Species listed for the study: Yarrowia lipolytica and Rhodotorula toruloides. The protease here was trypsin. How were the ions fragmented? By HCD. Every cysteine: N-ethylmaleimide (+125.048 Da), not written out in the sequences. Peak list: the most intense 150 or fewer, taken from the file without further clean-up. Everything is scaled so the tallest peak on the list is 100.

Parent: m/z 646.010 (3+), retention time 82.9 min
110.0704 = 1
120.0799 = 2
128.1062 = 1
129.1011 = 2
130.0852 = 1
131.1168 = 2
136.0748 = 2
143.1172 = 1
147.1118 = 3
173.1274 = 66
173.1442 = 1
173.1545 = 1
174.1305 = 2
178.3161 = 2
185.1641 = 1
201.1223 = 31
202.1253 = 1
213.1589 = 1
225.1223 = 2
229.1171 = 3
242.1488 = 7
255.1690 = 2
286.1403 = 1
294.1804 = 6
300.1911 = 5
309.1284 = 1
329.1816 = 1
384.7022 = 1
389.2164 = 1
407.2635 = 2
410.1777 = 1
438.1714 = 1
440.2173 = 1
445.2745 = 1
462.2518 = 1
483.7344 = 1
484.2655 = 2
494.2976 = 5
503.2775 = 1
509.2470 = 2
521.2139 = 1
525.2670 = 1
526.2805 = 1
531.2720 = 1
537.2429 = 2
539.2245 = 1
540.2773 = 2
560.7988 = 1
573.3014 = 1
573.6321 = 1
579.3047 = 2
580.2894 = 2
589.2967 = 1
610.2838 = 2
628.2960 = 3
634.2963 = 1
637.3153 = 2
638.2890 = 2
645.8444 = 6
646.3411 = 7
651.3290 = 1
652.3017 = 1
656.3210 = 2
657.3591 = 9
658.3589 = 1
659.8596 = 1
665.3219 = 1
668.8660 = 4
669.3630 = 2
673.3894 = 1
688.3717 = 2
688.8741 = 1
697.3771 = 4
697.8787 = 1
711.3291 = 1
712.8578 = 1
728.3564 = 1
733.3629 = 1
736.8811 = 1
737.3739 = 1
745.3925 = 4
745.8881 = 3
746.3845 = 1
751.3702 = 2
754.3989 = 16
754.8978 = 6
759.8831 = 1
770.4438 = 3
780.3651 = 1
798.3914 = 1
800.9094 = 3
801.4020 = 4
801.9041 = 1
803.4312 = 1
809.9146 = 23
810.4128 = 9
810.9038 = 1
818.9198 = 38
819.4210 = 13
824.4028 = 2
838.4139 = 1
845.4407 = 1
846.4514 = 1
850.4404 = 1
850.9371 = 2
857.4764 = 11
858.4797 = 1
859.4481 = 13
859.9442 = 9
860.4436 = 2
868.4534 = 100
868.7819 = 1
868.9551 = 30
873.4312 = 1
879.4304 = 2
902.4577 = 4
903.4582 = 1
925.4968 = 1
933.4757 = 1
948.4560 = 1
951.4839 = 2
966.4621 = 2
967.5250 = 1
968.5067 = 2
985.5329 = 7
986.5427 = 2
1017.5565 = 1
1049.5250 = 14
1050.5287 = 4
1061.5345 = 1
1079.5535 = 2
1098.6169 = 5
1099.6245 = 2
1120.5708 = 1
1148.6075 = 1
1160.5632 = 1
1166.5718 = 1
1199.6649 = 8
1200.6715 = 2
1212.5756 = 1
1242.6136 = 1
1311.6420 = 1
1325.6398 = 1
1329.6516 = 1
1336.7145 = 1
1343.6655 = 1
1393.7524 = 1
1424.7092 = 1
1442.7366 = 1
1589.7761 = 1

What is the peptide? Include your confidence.
SLVENGHTLQSLYSLFK
Assignment confidence: 0.99

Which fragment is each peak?
y15++	868.45
a2	173.13
y14++	818.92
b2	201.12
y15++ 13C	868.96
y14-H2O++	809.91
y13++	754.40
y14++ 13C	819.42
y15-H2O++	859.45
y7	857.48
y14-H2O++ 13C	810.41
y5	657.36
y15-H2O++ 13C	859.94
y10	1199.66
y8	985.53
int. LQ	242.15
y2	294.18
y13++ 13C	754.90
y9	1098.62
y4	494.30
b3	300.19
y11++	668.87
y12++	697.38
y13-H2O++	745.39
y13-H2O++ 13C	745.89
int. VE	229.12
y1	147.11
y6	770.44
imm(F)	120.08
y15+++	579.30
y1-H2O	129.10
b10++	540.28
y8-H2O++	484.27
b10	1079.55
y3	407.26
imm(Y)	136.07
y11++ 13C	669.36
y15-H2O++ 13C2	860.44
b9	951.48
y8 13C	986.54
y10 13C	1200.67
y12-H2O++	688.37
y8-NH3	968.51
a2 13C	174.13
y9 13C	1099.62
y7 13C	858.48
int. ENGH	438.17
int. LV-CO	185.16
y11-H2O++	659.86
int. NGHT	410.18
imm(H)	110.07
b13-H2O	1424.71
b13	1442.74
y11	1336.71
y1-NH3	130.09
b10-H2O	1061.53
b2 13C	202.13
y12++ 13C	697.88
y5 13C	658.36
int. LV	213.16
b10-H2O++	531.27
y5++	329.18
y13-H2O++ 13C2	746.38
b13-H2O++	712.86
b9-H2O	933.48
y12	1393.75
b11	1166.57
y8-H2O	967.53
b5-H2O	525.27
y12-H2O++ 13C	688.87
int. NGH	309.13